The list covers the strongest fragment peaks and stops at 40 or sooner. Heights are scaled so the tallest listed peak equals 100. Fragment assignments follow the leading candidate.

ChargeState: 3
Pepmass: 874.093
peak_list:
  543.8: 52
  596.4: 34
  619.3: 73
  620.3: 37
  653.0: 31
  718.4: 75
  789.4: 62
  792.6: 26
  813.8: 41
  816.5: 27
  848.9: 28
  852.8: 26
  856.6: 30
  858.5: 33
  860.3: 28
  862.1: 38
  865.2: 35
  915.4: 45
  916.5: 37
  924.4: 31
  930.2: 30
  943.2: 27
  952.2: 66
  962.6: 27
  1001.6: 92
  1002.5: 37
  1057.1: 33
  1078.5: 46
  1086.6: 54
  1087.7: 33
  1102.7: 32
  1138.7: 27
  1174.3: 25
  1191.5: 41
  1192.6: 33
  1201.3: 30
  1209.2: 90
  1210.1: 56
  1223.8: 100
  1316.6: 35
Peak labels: 619.3 [y6] | 718.4 [y7] | 789.4 [y8] | 1086.6 [y11] | 1316.6 [y13] | 915.4 [b8] | 1078.5 [b9] | 1191.5 [b10] | 596.4 [b10++] | 653.0 [b11++] | 816.5 [b14++] | 952.2 [b17++] | 1001.6 [b18++] | 1102.7 [b20++] | 1209.2 [b22++] | 943.2 [b17-H2O++] | 620.3 [y6 isotope] | 1087.7 [y11 isotope] | 1192.6 [b10 isotope]
Match: AVYHDTDIYLLDDPLSAVDSNVGK
ID confidence: very high
Calculated monoisotopic mass: 2619.2704 Da
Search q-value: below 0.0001
Residues whose order the peaks leave open: A1-I8, L15-S16, D19-S20, N21-V22, G23-K24

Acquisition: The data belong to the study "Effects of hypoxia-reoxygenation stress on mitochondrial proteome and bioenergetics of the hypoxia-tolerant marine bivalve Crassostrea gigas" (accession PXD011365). The sample material stems from Magallana gigas. The proteins were cleaved with trypsin. Fragments were measured at unit resolution, so match them within 0.5 m/z.